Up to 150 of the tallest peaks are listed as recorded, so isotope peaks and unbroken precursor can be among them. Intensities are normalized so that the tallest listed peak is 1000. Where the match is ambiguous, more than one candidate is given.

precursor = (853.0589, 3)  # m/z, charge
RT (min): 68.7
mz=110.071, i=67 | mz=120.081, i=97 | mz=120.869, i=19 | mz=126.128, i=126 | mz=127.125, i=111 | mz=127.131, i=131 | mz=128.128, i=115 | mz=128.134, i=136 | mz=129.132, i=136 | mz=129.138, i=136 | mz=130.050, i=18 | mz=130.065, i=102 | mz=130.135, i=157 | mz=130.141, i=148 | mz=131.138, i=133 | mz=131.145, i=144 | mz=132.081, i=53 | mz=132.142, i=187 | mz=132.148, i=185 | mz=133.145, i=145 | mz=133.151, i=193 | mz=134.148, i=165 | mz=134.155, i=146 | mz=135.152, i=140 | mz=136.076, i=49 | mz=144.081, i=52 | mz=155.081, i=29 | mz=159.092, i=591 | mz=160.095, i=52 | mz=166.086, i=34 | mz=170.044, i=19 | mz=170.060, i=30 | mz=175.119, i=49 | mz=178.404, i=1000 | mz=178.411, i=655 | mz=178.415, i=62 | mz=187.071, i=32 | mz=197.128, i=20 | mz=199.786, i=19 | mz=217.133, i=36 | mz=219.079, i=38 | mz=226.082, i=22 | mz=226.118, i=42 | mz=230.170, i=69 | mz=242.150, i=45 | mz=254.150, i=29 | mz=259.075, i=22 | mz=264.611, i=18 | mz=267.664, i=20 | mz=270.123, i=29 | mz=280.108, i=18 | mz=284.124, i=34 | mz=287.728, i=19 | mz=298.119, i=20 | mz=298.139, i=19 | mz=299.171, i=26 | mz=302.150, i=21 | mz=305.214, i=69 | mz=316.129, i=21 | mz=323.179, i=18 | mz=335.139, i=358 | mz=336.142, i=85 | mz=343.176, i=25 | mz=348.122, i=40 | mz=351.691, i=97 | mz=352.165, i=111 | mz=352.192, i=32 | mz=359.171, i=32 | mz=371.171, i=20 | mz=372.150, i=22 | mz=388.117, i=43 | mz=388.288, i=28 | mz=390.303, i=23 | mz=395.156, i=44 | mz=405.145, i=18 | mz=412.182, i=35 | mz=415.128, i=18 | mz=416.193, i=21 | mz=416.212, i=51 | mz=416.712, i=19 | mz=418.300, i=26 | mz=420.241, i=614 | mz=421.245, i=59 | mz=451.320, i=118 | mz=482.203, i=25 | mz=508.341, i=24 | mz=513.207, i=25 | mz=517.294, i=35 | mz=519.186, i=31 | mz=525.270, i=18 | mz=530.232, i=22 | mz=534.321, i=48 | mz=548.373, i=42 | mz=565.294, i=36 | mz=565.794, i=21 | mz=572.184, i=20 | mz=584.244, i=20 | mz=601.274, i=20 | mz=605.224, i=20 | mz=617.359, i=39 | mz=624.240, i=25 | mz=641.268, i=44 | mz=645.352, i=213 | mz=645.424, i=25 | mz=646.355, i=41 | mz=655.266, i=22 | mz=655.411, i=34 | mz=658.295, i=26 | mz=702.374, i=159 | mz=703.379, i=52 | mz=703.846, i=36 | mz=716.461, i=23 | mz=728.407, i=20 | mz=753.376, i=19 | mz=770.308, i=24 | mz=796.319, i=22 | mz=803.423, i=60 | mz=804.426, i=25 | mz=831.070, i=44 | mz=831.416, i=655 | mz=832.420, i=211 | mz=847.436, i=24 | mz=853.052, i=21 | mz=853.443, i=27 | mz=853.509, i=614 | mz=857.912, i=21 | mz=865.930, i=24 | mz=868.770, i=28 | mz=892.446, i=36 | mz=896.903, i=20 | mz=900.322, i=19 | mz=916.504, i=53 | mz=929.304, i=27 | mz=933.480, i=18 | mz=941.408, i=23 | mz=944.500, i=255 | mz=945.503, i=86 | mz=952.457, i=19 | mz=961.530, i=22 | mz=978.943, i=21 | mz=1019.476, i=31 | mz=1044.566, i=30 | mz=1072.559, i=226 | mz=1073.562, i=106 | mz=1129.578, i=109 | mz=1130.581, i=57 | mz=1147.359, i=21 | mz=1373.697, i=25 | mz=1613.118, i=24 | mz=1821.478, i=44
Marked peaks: 166.086 -> y1 +F; 352.165 -> y2 +W; 420.241 -> b1 +(tmtpro)-D; 517.294 -> b2 +P; 645.352 -> b3 +Q; 702.374 -> b4 +G; 831.416 -> b5 +E; 944.500 -> b6 +I; 1072.559 -> b7 +Q; 1129.578 -> b8 +G; 1373.697 -> b10 +PF; 617.359 -> a3; 803.423 -> a5; 916.504 -> a6; 1044.566 -> a7; 299.171 -> IQG internal; 302.150 -> GPF internal; 348.122 -> EM(ox)A internal; 359.171 -> PFN internal; 372.150 -> NQE internal; 405.145 -> QEM(ox) internal; 412.182 -> PQGE internal; 416.193 -> GPFN internal; 519.186 -> NQEM(ox) internal; 525.270 -> PQGEI internal; 601.274 -> PFNNQ internal; 120.081 -> F immonium; 159.092 -> W immonium; 305.214 -> tag ion; 126.128 -> reporter; 127.125 -> reporter; 127.131 -> reporter; 128.128 -> reporter; 128.134 -> reporter; 129.132 -> reporter; 129.138 -> reporter; 130.135 -> reporter; 130.141 -> reporter; 131.138 -> reporter; 131.145 -> reporter; 132.142 -> reporter; 132.148 -> reporter; 133.145 -> reporter; 133.151 -> reporter; 134.148 -> reporter; 134.155 -> reporter; 135.152 -> reporter; 160.095 -> W immonium isotope; 421.245 -> b1 isotope; 646.355 -> b3 isotope; 703.379 -> b4 isotope; 804.426 -> a5 isotope; 832.420 -> b5 isotope; 945.503 -> b6 isotope; 1073.562 -> b7 isotope; 1130.581 -> b8 isotope
Peptide: (tmtpro)-DPQGEIQGPFNNQEM(ox)AEWF, 0.98
Modifications: a TMTpro tag on the N-terminus and oxidation on M15; Formula: C107[13C]7H162N26[15N]2O37S; Theoretical neutral mass: 2556.1552 Da; Organism: Homo sapiens; Residues whose order the peaks leave open: P9-F10, N11-E17

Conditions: In terms of species, the sample is from Homo sapiens. enzyme=trypsin. Which instrument and fragmentation? Orbitrap Fusion Lumos and HCD.